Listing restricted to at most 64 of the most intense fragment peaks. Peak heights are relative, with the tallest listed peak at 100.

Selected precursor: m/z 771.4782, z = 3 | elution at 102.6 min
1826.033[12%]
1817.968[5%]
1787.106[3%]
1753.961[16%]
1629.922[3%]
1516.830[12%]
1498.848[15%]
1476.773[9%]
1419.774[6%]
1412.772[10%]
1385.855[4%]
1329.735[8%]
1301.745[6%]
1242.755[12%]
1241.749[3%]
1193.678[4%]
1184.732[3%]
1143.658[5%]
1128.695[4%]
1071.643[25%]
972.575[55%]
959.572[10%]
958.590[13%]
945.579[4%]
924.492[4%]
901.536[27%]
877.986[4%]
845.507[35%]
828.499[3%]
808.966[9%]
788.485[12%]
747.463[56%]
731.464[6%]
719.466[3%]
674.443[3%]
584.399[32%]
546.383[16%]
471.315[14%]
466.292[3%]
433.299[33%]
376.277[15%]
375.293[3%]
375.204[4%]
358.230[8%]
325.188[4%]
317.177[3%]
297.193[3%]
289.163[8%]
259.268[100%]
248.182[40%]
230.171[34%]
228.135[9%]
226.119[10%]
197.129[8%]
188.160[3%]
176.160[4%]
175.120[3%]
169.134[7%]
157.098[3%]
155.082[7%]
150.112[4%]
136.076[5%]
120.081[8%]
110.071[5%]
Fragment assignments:
136.076 Imm-Y
155.082 internal-PG
226.119 internal-PGA
228.135 internal-GAV
230.171 intact tag
325.188 internal-PGAV
358.230 b1
376.277 y1
433.299 y2
471.315 b2
546.383 y3
584.399 b3
674.443 y4
719.466 a4
731.464 y5
747.463 b4
788.485 y6
845.507 y7
901.536 b6
958.590 y8
972.575 b7
1071.643 b8
1128.695 y10
1184.732 b9
1241.749 b10
Putative IDs:
- [TMT6plex]-QIIYPGAVIGIIGGGQLGK[TMT6plex], probability 99%
Molecular formula: C102[13C]8H184N24[15N]2O27
Calculated monoisotopic mass: 2311.4033 Da
Error: +4.1 ppm
Matched intensity: 54%
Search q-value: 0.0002
Protein: N5-carboxyaminoimidazole ribonucleotide synthase (purK, P12045)
Protein's organism: Bacillus subtilis
Precursor neutral mass: 2311.413 Da
Order not shown by the fragments: P5-G6

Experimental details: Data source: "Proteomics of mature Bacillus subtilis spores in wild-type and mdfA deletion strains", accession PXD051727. Taxon: Bacillus subtilis PY79. Protease for the digest: trypsin. Acquired on Orbitrap Fusion.